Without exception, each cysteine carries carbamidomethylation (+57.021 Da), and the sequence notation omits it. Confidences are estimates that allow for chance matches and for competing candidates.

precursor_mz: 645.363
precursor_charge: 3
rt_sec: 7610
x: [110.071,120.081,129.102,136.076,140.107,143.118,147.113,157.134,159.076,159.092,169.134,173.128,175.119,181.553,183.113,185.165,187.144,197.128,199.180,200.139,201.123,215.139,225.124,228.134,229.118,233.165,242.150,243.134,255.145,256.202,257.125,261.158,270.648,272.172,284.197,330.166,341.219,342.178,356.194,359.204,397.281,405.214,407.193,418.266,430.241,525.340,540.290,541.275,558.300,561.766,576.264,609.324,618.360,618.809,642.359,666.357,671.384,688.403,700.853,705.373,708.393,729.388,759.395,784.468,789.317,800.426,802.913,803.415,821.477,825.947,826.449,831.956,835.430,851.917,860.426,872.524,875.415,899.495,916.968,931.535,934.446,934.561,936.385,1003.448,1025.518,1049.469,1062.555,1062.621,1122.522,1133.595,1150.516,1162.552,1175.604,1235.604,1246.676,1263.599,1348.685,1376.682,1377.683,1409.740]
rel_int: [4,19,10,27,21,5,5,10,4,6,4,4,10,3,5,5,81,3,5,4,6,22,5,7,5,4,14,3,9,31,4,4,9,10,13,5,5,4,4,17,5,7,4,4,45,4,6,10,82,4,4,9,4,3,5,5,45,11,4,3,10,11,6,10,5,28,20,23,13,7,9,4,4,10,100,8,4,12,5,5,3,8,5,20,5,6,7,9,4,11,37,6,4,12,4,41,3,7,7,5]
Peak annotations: [(147.113, "y1"), (418.266, "y3"), (642.359, "y5"), (729.388, "y6"), (800.426, "y7"), (899.495, "y8"), (1062.555, "y9"), (1133.595, "y10"), (1246.676, "y11"), (1409.740, "y12"), (705.373, "y12 2+"), (825.947, "y14 2+"), (284.197, "b2"), (397.281, "b3"), (525.340, "b4"), (688.403, "b5"), (872.524, "b7"), (129.102, "y1-H2O"), (201.123, "y3-NH3 2+"), (356.194, "y6-H2O 2+"), (558.300, "y10-H2O 2+"), (157.134, "a1"), (256.202, "a2"), (341.219, "internal VIQ"), (405.214, "internal IQY"), (110.071, "immonium H"), (136.076, "immonium Y"), (826.449, "y14 2+ iso1")]
Proposed sequence: K(prop)VIQYLAYVASSHK(prop)SK, high
Molecular formula: C90H144N22O25
Monoisotopic mass: 1933.0673 Da
Explained intensity: 29%
Cleavages seen: 12 of 15
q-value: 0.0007
Protein match: Myosin-9 (MYH9, P35579)
Position in protein: 186-201
Precursor neutral mass: 1933.067 Da
Order taken from the database: K1-V2, S12-H13, K14-S15

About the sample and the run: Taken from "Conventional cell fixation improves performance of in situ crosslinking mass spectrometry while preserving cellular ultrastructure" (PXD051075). Species listed for the study: Escherichia coli and Homo sapiens. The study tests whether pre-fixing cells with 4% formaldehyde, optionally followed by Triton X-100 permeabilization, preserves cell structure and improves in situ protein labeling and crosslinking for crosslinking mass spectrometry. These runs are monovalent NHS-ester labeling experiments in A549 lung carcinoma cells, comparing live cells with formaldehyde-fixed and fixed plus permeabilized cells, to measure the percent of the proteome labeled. The sample: strain: A549; material: cells; treatment: no fixation; dose: 1 mM labeling reagent; time: 30 min labeling; medium: Ham's F-12K with 10% FBS. Enzymatic digestion was performed using trypsin. Instrument: Orbitrap Eclipse (fragmentation by HCD).